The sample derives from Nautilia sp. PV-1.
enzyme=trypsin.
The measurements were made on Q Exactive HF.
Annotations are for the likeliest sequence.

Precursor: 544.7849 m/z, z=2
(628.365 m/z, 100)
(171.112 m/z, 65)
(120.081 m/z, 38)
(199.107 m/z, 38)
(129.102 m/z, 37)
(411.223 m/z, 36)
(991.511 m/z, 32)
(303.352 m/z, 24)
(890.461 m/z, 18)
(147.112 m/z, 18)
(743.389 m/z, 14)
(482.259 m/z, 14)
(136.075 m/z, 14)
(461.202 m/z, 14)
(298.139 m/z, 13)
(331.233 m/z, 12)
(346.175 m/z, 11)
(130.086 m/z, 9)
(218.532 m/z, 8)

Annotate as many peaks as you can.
{"147.11": "y1", "331.23": "y3", "628.37": "y6", "743.39": "y7", "890.46": "y8", "991.51": "y9", "199.11": "b2", "346.18": "b3", "461.20": "b4", "129.10": "y1-18", "130.09": "y1-17", "171.11": "a2", "298.14": "PAE internal", "411.22": "PAEL internal", "482.26": "PAELA internal", "120.08": "imm(F)"}

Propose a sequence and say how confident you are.
#1 PTFDPAELAK: 99%

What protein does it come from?
OorB subunit of 2-oxoglutarate:acceptor oxidoreductase (NAMH_1227, B9L5I2, Nautilia profundicola), residues 153 to 162.

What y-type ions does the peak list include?
y1, y3, y6, y7, y8 and y9.

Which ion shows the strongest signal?
The peak at m/z 628.365 is assigned to y6, which represents the last 6 residues (PAELAK), charge 1+.